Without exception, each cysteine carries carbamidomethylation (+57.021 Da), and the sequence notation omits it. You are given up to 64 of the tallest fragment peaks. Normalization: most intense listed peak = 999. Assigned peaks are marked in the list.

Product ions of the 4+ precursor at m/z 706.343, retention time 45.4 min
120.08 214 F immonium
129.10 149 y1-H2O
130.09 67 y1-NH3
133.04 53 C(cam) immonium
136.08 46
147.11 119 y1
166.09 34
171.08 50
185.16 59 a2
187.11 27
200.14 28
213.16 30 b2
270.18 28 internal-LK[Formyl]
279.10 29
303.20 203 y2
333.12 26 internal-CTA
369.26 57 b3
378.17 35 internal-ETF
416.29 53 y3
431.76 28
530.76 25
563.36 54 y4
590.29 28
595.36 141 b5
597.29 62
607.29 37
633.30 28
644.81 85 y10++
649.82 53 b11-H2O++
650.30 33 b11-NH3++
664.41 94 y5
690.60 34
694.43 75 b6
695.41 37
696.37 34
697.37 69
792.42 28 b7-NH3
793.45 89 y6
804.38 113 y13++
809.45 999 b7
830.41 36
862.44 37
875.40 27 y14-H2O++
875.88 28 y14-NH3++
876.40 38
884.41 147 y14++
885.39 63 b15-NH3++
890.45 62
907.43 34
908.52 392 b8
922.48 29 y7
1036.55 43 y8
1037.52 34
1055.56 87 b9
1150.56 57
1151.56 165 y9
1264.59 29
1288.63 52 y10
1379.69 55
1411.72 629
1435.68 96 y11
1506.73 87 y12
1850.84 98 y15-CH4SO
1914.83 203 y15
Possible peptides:
1) LVRPEVDVM[Oxidation]CTAFHDNEETFLK[Formyl]K (0.90)
Modified residues: oxidation on M9 and formylation on K22
Chemical formula: C123H192N32O40S2
Theoretical neutral mass: 2821.3415 Da
Matched intensity: 73%
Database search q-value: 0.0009
Neutral mass: 2821.343 Da

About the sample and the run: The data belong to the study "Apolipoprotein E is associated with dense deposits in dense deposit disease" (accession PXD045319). The specimen is from Homo sapiens. Experimental condition: material: laser-microdissected glomeruli (FFPE kidney biopsy). Protease: trypsin.